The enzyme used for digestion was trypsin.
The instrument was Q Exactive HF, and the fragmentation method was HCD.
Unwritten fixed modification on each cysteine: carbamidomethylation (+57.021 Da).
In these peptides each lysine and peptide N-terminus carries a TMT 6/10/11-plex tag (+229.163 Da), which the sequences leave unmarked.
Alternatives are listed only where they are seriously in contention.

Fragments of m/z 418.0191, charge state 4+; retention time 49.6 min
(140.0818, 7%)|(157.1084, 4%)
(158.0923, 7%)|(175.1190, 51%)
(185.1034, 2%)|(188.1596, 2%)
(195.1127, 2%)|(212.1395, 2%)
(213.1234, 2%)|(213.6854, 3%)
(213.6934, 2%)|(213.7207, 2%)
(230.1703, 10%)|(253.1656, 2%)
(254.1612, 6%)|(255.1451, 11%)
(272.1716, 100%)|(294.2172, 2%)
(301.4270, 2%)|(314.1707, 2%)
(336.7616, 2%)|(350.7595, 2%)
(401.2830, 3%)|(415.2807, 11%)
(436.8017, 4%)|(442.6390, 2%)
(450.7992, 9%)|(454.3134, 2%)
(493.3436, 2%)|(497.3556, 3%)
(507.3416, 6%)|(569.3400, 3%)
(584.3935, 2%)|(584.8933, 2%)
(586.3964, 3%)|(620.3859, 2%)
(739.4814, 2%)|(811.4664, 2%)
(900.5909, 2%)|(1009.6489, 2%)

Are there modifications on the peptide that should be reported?
No, none.

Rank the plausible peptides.
#1 KLEALIRDPR	0.99

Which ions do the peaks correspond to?
175.1190 y1 | 272.1716 y2 | 294.2172 b1(2+) | 350.7595 b2(2+) | 415.2807 b3(2+) | 900.5909 b4 | 450.7992 b4(2+) | 507.3416 b5(2+) | 157.1084 y1-H2O | 158.0923 y1-NH3 | 254.1612 y2-H2O | 255.1451 y2-NH3 | 314.1707 internal-LEA | 454.3134 internal-ALIR | 230.1703 tag ion

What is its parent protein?
Rho-associated protein kinase 2 (Rock2, P70336), residues 29 to 38.